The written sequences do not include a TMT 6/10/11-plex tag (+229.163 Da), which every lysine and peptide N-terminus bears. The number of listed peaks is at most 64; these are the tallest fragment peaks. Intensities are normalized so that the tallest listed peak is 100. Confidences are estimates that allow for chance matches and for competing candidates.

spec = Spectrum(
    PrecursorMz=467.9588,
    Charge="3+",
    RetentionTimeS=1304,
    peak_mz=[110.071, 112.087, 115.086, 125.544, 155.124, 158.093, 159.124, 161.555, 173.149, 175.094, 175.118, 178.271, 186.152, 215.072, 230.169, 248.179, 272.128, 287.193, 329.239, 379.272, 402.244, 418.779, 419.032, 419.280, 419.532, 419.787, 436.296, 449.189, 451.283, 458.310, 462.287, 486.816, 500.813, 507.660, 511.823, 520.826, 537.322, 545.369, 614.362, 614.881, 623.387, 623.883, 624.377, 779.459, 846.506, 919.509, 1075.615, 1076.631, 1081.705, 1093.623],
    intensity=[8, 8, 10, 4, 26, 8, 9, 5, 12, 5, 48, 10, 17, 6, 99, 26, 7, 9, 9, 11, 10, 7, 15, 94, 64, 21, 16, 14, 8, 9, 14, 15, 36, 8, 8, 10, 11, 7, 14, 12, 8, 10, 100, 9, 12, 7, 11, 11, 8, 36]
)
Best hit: VAKNELNR
Confidence: 90%
Calculated mass: 1400.8505 Da
Precursor mass error: +2.9 ppm
Precursor neutral mass: 1400.855 Da
Order not fixed by the main ion series: A2-K3, L6-N7
Assignments: intact tag at 230.169 | y1 at 175.118 | b5++ at 500.813 | b4++ at 436.296 | precursor-NH3+++ at 462.287 | y7++ at 537.322 | b3++ at 379.272 | y3 at 402.244 | b1 at 329.239 | y1-NH3 at 158.093 | Imm-R-NH3 at 112.087

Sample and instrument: The study covers Homo sapiens and Rattus norvegicus. The peptides result from digestion with Arg-C. Note that the data were acquired on Orbitrap Fusion Lumos with HCD fragmentation.